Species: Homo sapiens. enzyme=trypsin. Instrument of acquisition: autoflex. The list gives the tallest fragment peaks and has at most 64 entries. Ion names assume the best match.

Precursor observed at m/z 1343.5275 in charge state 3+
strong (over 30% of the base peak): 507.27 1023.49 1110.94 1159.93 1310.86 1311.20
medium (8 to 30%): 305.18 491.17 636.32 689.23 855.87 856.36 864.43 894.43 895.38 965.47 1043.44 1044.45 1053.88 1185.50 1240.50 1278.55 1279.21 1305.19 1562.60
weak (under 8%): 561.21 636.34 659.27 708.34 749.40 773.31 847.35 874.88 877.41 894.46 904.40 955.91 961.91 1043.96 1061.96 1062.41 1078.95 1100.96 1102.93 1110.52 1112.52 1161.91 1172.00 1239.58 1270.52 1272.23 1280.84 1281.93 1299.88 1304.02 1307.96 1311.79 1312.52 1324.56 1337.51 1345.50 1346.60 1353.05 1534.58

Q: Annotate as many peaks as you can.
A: y3 (305.18), y5 (507.27), y6 (636.32), y7 (749.40), y8 (864.43), y9 (965.47), y12 (1324.56), y14 (1562.60), y18++ (1053.88), y20++ (1159.93), b6 (708.34), b8 (894.43), b9 (1023.49), b10 (1110.52), b15++ (855.87), b16++ (904.40), b17++ (961.91), b18++ (1043.44), b19++ (1100.96), y19-H3PO4++ (1062.41), y20-H3PO4++ (1110.94), b8-NH3 (877.41), b15-NH3++ (847.35), b16-H2O++ (895.38), b23-H3PO4++ (1304.02), p-H3PO4+++ (1310.86), p-H2O+++ (1337.51), int(PDYD) (491.17), b15++ iso1 (856.36), p-H3PO4+++ iso1 (1311.20)

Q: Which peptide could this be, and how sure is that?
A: TINNQHSVESQDNDQPDYDS[Phospho]VAS[Phospho]DEDTDLETTASK
Posterior probability: 0.90
Other contenders: TINNQHSVESQDNDQPDY[Phospho]DSVAS[Phospho]DEDTDLETTASK (0.05)

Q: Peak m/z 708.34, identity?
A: m/z 708.34 is assigned as b6, that is, the first 6 residues (TINNQH), charge 1+.